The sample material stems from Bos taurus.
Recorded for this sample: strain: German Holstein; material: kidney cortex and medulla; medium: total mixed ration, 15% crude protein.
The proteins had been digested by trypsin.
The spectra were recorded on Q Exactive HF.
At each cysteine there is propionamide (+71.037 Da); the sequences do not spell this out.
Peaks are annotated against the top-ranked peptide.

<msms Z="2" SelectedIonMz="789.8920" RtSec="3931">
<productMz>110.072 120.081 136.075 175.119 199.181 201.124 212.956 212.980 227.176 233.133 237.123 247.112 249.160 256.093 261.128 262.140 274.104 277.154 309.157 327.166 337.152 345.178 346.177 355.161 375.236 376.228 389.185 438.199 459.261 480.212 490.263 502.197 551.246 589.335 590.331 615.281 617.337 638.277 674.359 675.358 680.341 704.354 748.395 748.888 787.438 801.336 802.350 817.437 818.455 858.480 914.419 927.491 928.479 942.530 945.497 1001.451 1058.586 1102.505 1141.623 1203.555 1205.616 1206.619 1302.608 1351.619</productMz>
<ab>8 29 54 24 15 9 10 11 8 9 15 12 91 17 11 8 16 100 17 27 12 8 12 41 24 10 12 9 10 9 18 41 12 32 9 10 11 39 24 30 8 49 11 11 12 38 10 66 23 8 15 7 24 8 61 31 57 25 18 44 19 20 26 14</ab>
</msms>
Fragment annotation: 262.140 = y2 +DK | 480.212 = y3 +W[Dioxidation] | 551.246 = y4 +A | 638.277 = y5 +S | 801.336 = y6 +Y | 914.419 = y7 +L | 1001.451 = y8 +S | 1102.505 = y9 +T | 1203.555 = y10 +T | 1302.608 = y11 +V | 277.154 = b2 +LY | 376.228 = b3 +V | 459.261 = b4-H2O | 249.160 = a2 | 136.075 = immonium Y
Suggested sequence: LYVTTSLYSAW[Dioxidation]DK (highly likely)
Theoretical neutral mass: 1577.7613 Da; Precursor mass error: +5.1 ppm; Matched intensity: 35%; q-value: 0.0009; Species: Bos taurus; Observed mass: 1577.769 Da
Probably co-isolated: EGSVM[Oxidation]LQIDVDTVR [z=2] - 175.119 = y1 | 274.104 = b3 | 375.236 = y3 | 490.263 = y4 | 704.354 = y6 | 817.437 = y7 | 945.497 = y8 | 1058.586 = y9 | 1205.616 = y10